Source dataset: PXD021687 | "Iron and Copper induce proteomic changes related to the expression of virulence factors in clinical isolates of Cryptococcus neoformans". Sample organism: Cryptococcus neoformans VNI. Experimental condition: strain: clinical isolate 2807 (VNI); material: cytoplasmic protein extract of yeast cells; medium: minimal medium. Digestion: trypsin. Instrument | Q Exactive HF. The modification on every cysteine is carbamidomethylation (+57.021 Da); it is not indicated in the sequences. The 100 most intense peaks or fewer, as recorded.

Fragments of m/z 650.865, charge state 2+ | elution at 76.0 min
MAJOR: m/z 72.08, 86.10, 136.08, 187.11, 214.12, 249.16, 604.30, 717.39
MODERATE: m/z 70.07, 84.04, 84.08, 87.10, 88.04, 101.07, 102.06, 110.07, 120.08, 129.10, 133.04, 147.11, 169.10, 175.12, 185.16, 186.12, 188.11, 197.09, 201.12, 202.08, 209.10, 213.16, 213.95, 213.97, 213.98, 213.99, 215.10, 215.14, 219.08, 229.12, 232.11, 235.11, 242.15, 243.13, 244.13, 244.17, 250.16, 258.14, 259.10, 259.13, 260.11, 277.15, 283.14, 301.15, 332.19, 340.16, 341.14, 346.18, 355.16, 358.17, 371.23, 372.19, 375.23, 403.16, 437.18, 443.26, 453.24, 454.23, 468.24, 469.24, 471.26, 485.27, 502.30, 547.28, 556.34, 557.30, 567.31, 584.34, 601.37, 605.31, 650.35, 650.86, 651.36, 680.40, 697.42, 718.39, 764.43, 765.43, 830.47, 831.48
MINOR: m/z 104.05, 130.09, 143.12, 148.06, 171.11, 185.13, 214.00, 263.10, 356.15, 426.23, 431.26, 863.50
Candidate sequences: {"VNSGILLGGDISR": 0.98}
Modified residues: none | Elemental formula: C55H97N17O19 | Monoisotopic mass: 1299.7147 Da | Taxon: Cryptococcus neoformans | Neutral mass: 1299.715 Da | Residues whose order the peaks leave open: V1-N2, G9-D10, I11-S12
Explained peaks: 72.08 imm(V), 86.10 imm(L/I), 87.10 imm(L/I) isotope, 88.04 imm(D), 143.12 internal GI-CO, 171.11 internal GI, 175.12 y1, 186.12 a2, 197.09 b2-NH3, 201.12 internal IS, 202.08 internal NS, 214.12 b2, 229.12 internal DI, 258.14 internal SGI, 259.10 internal NSG, 283.14 b3-H2O, 301.15 b3, 340.16 b4-H2O, 341.14 b4-NH3, 358.17 b4, 371.23 internal SGIL, 372.19 internal NSGI, 375.23 y3, 443.26 a5, 453.24 b5-H2O, 454.23 b5-NH3, 471.26 b5, 547.28 y5, 556.34 a6, 567.31 b6-NH3, 584.34 b6, 604.30 y6, 605.31 y6 isotope, 650.86 p²⁺, 680.40 b7-NH3, 697.42 b7, 717.39 y7, 718.39 y7 isotope, 830.47 y8, 831.48 y8 isotope